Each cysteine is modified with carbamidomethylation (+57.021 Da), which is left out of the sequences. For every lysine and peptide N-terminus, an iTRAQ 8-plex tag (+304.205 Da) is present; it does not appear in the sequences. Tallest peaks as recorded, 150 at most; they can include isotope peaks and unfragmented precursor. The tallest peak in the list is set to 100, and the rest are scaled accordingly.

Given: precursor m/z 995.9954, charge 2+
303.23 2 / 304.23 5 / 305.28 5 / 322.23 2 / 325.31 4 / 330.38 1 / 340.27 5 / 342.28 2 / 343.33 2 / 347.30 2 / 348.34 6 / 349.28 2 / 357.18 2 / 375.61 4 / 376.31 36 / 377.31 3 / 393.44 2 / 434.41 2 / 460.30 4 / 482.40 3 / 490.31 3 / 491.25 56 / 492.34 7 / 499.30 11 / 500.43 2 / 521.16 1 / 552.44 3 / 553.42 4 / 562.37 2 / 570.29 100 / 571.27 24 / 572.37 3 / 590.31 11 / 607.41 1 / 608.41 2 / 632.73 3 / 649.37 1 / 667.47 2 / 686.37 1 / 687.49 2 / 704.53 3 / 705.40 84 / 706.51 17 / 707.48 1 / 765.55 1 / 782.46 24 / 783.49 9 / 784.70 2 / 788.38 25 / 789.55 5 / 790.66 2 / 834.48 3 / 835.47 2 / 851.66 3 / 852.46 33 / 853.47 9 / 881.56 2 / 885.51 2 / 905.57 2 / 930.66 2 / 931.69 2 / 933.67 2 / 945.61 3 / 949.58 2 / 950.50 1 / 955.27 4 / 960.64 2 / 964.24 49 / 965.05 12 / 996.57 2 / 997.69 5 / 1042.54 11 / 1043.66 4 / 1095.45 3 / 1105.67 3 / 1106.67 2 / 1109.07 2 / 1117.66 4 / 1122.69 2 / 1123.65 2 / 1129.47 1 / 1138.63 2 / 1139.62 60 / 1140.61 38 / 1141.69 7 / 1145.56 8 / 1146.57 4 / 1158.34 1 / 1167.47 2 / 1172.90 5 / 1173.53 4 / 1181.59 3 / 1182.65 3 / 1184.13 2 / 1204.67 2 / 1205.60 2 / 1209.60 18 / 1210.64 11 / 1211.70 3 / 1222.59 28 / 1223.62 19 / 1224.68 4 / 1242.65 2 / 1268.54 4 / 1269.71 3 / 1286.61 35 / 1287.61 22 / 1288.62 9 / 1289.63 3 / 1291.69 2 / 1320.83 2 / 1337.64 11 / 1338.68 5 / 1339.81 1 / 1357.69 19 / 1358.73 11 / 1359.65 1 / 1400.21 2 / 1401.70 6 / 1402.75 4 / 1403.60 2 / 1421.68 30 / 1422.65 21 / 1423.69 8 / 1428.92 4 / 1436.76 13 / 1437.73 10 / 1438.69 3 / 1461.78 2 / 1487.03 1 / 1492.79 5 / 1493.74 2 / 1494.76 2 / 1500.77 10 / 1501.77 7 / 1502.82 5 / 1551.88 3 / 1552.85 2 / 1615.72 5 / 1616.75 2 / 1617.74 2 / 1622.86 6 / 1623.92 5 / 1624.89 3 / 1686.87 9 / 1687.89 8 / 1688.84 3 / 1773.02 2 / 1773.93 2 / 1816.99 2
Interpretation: ADVDM(ox)PPYPDAPVQR
Match probability: 99%
Molecular formula: C80[13C]7H135N22[15N]O28S | Monoisotopic mass: 1989.9773 Da | Precursor error: -0.5 ppm | Backbone bonds with an ion: 11 of 14 | Protein match: Tudor domain-containing protein 7 (Tdrd7, Q9R1R4) | Position in protein: 154-168
Peak identities:
  570.29 y5
  705.40 b4
  1139.62 y10
  491.25 b2
  1140.61 y10+i
  376.31 b1
  1286.61 y11
  852.46 b5
  1421.68 b10
  782.46 y7
  571.27 y5+i
  1287.61 y11+i
  1422.65 b10+i
  1209.60 b8
  706.51 b4+i
  499.30 y4
  590.31 b3
  1210.64 b8+i
  1042.54 y9
  1500.77 y13
  783.49 y7+i
  853.47 b5+i
  492.34 b2+i
  1501.77 y13+i
  348.34 a1
  1401.70 y12
  1492.79 b11
  1615.72 y14
  1268.54 y11-18
  1043.66 y9+i
  553.42 y5-17
  1402.75 y12+i
  945.61 y8
  834.48 b5-18
  1688.84 b13
  552.44 y5-18
  1181.59 a8
  377.31 b1+i
  500.43 y4+i
  687.49 b4-18
  1493.74 b11+i
  303.23 y2
  1616.75 y14+i
  835.47 b5-18+i

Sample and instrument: This sample is of Rattus rattus origin. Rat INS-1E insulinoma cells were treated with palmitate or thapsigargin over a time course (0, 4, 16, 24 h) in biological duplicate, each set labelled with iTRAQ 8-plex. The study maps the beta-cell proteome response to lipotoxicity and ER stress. Sample details: material: INS-1E insulinoma cells; strain: INS-1E. Proteins were proteolysed with trypsin. MS2 spectra: CID, acquired on LTQ Orbitrap Velos. Fragments were measured at unit resolution, so match them within 0.5 m/z.